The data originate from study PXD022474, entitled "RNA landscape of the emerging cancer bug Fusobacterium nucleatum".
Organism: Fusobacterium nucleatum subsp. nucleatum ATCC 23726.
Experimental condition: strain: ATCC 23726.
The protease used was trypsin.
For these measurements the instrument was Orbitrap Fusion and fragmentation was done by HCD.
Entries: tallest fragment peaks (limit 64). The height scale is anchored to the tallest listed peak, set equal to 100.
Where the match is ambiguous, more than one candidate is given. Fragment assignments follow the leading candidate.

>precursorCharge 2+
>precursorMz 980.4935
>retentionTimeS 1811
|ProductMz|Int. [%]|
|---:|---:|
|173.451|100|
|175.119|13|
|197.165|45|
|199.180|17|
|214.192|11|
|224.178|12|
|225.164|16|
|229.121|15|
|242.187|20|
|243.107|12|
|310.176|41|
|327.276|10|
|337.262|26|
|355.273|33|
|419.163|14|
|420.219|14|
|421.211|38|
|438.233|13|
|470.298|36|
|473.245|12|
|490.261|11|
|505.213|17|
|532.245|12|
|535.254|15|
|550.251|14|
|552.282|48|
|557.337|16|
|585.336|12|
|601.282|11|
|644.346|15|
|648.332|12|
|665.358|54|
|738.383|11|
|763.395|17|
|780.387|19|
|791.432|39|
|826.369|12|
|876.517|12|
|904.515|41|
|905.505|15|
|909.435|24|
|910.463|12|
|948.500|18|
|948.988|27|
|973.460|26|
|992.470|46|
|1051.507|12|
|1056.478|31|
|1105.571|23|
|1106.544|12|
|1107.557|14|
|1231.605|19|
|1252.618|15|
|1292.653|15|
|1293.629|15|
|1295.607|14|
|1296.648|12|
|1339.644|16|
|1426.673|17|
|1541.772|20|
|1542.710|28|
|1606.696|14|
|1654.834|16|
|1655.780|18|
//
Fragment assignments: [(310.176, "y2"), (438.233, "y3"), (552.282, "y4"), (665.358, "y5"), (780.387, "y6"), (909.435, "y7"), (1056.478, "y8"), (242.187, "b2"), (355.273, "b3"), (470.298, "b4"), (557.337, "b5"), (791.432, "b7"), (904.515, "b8"), (1295.607, "b11"), (421.211, "y3-NH3"), (535.254, "y4-NH3"), (648.332, "y5-NH3"), (992.470, "y8-CH4SO"), (1252.618, "y10-CH4SO"), (224.178, "b2-H2O"), (225.164, "b2-NH3"), (337.262, "b3-H2O"), (214.192, "a2"), (327.276, "a3"), (876.517, "a8"), (243.107, "internal NQ")]
Best candidate: KLIDSSFIM(ox)EDLNQYK (99%)
Calculated mass: 1958.9659 Da
Precursor mass error: +3.3 ppm
Intensity explained: 48%
Bond coverage: 12 of 15
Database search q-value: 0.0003
Organism: Fusobacterium nucleatum